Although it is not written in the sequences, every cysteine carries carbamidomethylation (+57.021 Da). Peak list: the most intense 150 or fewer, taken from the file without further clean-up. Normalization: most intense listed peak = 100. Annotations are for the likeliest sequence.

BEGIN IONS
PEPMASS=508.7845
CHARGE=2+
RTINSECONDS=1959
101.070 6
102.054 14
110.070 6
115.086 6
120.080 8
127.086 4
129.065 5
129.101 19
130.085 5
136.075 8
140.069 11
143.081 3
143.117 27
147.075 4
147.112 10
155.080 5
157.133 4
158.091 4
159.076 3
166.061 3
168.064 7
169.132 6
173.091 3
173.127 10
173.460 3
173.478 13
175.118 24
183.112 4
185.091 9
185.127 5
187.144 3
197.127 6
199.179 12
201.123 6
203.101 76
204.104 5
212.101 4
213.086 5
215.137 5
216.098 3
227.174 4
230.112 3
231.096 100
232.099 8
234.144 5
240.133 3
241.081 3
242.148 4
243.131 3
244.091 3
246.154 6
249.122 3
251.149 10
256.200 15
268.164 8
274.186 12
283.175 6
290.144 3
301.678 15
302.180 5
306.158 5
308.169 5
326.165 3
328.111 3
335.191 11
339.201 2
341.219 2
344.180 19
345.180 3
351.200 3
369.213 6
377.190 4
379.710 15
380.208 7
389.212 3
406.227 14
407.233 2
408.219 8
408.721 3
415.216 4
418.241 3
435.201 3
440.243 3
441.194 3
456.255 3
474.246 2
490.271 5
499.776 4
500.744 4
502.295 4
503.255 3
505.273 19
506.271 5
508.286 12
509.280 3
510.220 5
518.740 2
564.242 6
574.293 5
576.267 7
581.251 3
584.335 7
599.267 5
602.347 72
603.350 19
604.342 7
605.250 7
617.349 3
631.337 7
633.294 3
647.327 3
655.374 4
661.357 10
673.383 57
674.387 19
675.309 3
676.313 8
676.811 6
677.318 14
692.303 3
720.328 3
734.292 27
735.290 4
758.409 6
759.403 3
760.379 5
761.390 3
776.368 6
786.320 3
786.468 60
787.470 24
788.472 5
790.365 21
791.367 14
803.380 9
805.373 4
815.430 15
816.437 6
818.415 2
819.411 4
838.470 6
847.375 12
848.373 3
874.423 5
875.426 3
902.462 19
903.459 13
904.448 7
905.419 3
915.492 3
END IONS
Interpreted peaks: 102.054 imm(E), 129.101 y1-18, 130.085 y1-17, 147.112 y1, 155.080 internal AT-18, 157.133 internal IA-28, 169.132 internal PV-28, 173.091 internal AT, 185.127 internal IA, 197.127 internal PV, 203.101 a2, 204.104 a2+i, 213.086 b2-18, 215.137 internal EI-28, 231.096 b2, 232.099 b2+i, 234.144 y2, 243.131 internal EI, 268.164 internal APV, 301.678 y6(2+), 302.180 y6(2+)+i, 326.165 b3-18, 335.191 y3, 339.201 internal APVA, 344.180 b3, 345.180 b3+i, 369.213 internal PVAT, 406.227 y4, 407.233 y4+i, 415.216 b4, 499.776 prec-18(2+), 584.335 y6-18, 602.347 y6, 603.350 y6+i, 655.374 y7-18, 673.383 y7, 674.387 y7+i, 786.468 y8, 787.470 y8+i, 788.472 y8+2i
Candidate: TEIAPVATSK
Est. probability: 0.99
Modifications: none
Chemical formula: C44H77N11O16
Monoisotopic mass: 1015.5550 Da
Matched intensity: 48%
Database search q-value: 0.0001
Neutral mass: 1015.554 Da
Order not shown by the fragments: T1-E2, P5-V6
Likely also present: ISGPGVSSGVR, 2+, precursor 508.28. Ions: 175.118 y1, 201.123 b2, 274.186 y2, 418.241 y4, 505.273 y5, 604.342 y6, 661.357 y7, 758.409 y8, 815.430 y9, 902.462 y10

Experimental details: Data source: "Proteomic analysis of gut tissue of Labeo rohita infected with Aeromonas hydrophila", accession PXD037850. Organism(s): Labeo rohita. The sample: material: intestine tissue; treatment: vehicle (PBS injection); time: 48 hours post infection. Digestion of the proteins employed trypsin. Instrument used: Orbitrap Fusion. Fragmentation used: HCD.